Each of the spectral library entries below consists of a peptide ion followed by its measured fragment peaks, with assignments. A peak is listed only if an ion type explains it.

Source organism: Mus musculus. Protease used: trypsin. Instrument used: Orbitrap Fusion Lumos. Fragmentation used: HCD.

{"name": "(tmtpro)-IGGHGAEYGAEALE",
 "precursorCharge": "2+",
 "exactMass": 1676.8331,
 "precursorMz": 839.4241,
 "productMz": [110.07,148.06,201.09,221.09,258.11,261.14,272.12,292.13,305.21,329.15,350.13,390.30,418.30,421.17,454.75,463.75,475.32,532.34,536.28,545.29,564.79,573.80,600.31,609.32,641.41,664.83,669.40,673.84,709.36,726.42,769.46,797.46,898.50,926.50,1146.59,1217.62,1346.66],
 "i": [6,4,6,3,5,6,4,4,3,5,3,3,9,2,7,100,3,16,8,28,9,77,4,35,8,5,20,31,8,10,4,10,3,17,3,2,2],
 "ann": ["imm(H)","y1","internal-AE","internal-YG","internal-GAE","y2","internal-AEA","internal-YGA","intact tag","internal-GAEA","internal-EYG","a1","b1","internal-GAEY","b7-H2O 2+","b7 2+","b2","b3","b8-H2O 2+","b8 2+","b9-H2O 2+","b9 2+","b10-H2O 2+","b10 2+","a4","b11-H2O 2+","b4","b11 2+","b12 2+","b5","a6","b6","a7","b7","b9","b10","b11"]}
Confidence: confident

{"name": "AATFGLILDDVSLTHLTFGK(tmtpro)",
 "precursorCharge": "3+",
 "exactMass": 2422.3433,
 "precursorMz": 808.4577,
 "productMz": [110.07,115.09,120.08,143.08,221.13,226.12,244.13,249.12,288.13,305.21,306.15,451.32,503.80,508.34,543.29,561.31,645.39,654.39,655.41,756.46,869.54,875.49,932.03,1006.60,1107.64],
 "i": [14,9,27,18,33,26,20,15,11,9,22,23,11,48,10,10,12,14,53,100,45,24,13,34,19],
 "ann": ["imm(H)","a2","imm(F)","b2","internal-TF-CO","b3-H2O","b3","internal-TF","internal-TFG-H2O","intact tag","internal-TFG","y1","y6 2+","y2","b6-H2O","b6","y9-H2O 2+","y9 2+","y3","y4","y5","y13 2+","y14 2+","y6","y7"]}
Confidence: confident

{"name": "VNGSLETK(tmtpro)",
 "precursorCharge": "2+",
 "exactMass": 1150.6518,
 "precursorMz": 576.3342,
 "productMz": [172.07,173.13,186.12,197.09,201.12,214.12,215.14,241.09,243.13,253.13,254.11,259.10,271.14,305.21,340.16,341.15,358.17,372.19,388.75,451.32,453.25,534.36,552.37,663.40,681.41,776.48,794.50,863.52,881.53,920.54,938.55],
 "i": [11,5,4,8,5,21,3,20,7,4,3,8,15,6,13,6,4,3,3,52,2,5,100,26,72,3,31,2,10,3,18],
 "ann": ["internal-NG","internal-SL-CO","a2","b2-NH3","internal-SL","b2","internal-LE-CO","internal-NGS-H2O","internal-LE","b3-H2O","b3-NH3","internal-NGS","b3","intact tag","b4-H2O","b4-NH3","b4","internal-NGSL","y4-H2O 2+","y1","b5-H2O","y2-H2O","y2","y3-H2O","y3","y4-H2O","y4","y5-H2O","y5","y6-H2O","y6"]}
Confidence: confident